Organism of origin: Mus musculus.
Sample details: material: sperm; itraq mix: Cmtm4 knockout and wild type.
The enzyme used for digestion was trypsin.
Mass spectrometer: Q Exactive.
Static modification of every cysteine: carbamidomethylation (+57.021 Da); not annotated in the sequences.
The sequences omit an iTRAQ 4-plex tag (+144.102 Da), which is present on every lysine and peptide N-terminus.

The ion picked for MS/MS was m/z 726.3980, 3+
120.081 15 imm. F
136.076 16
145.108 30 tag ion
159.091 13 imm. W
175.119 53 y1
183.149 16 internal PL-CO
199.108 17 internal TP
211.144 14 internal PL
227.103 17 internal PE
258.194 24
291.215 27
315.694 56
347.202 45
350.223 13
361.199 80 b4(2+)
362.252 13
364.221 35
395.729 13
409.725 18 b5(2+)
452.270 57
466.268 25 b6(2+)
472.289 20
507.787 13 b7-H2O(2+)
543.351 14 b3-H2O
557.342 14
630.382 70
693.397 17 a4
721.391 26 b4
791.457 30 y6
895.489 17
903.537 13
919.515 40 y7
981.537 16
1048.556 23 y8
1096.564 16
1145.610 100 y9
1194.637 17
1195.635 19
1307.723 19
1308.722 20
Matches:
- KGSCPLTPEQGFWLLR (99%)
Modified residues: only the fixed ones | Cleavages seen: 8 of 15 | Organism: Mus musculus | Measured neutral mass: 2176.172 Da | Order not shown by the fragments: K1-C4, G11-L15